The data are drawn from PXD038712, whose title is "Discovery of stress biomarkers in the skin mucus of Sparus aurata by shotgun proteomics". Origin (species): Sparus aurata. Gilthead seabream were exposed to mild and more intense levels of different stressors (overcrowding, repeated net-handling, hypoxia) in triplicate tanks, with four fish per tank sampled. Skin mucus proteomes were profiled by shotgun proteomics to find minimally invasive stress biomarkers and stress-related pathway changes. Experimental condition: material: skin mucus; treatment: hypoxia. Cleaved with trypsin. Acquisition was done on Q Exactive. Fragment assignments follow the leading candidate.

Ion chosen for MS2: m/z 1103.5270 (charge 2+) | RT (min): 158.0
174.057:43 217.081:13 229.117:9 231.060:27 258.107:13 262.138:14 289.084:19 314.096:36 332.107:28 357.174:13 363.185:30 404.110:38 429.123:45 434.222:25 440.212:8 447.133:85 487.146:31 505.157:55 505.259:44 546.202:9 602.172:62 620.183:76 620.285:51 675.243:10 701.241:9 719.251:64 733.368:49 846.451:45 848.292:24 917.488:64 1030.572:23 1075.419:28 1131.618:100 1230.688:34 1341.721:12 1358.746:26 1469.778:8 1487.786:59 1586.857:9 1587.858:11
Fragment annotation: 262.14 is y2 | 363.19 is y3 | 434.22 is y4 | 505.26 is y5 | 620.29 is y6 | 733.37 is y7 | 846.45 is y8 | 917.49 is y9 | 1030.57 is y10 | 1131.62 is y11 | 1230.69 is y12 | 1358.75 is y13 | 1487.79 is y14 | 1586.86 is y15 | 174.06 is b1 | 289.08 is b2 | 404.11 is b3 | 505.16 is b4 | 620.18 is b5 | 719.25 is b6 | 848.29 is b7 | 1075.42 is b9 | 1341.72 is y13-NH3 | 1469.78 is y14-H2O | 487.15 is b4-H2O | 602.17 is b5-H2O | 701.24 is b6-H2O | 217.08 is internal-DT | 229.12 is internal-VE | 231.06 is internal-DD | 258.11 is internal-EQ | 314.10 is internal-DDT-H2O | 332.11 is internal-DDT | 357.17 is internal-VEQ | 447.13 is internal-DDTD | 1587.86 is y15 iso1
Best match: (+42.01)-MDDTDVEQVTLALLDAATDK [0.99]
Modifications: acetylation on the N-terminus | Calculated monoisotopic mass: 2205.0359 Da | Error: +1.6 ppm | Matched intensity: 95% | Protein match: Maestro heat-like repeat family member 1 (mroh1, A0A671WT89) | Location: 1-20 | Observed mass: 2205.039 Da | Order not shown by the fragments: D19-K20